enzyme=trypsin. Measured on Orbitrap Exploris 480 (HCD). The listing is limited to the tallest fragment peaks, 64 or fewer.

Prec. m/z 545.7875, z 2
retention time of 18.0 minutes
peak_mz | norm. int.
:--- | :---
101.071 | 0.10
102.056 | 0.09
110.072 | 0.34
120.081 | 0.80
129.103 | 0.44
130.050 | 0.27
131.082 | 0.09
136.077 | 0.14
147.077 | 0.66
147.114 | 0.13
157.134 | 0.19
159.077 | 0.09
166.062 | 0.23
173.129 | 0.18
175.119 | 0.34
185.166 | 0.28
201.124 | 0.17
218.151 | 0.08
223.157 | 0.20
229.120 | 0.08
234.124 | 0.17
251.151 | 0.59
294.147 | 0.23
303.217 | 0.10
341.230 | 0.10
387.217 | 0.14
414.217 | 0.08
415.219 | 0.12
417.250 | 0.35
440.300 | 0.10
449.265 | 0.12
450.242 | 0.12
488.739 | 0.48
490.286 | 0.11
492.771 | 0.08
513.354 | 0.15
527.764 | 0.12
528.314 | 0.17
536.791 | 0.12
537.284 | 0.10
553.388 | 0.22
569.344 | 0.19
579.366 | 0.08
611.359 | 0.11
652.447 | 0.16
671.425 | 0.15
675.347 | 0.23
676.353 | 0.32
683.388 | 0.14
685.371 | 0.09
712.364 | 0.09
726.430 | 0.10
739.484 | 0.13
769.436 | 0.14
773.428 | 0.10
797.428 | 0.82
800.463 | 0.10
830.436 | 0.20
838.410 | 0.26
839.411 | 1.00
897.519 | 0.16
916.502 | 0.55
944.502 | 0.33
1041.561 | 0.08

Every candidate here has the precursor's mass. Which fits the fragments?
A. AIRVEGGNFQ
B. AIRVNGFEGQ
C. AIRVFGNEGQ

A, that is, AIRVEGGNFQ. Match counts for b and y ions: 8 for A, 5 for B and 4 for C.

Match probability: 99%
Assignments: [(101.071, "imm Q"), (102.056, "imm E"), (120.081, "imm F"), (130.050, "y1-NH3"), (147.077, "y1"), (157.134, "a2"), (294.147, "y2"), (341.230, "b3"), (440.300, "b4"), (536.791, "p-H2O^2"), (569.344, "b5"), (683.388, "b7"), (769.436, "a8"), (797.428, "b8"), (916.502, "a9"), (944.502, "b9")]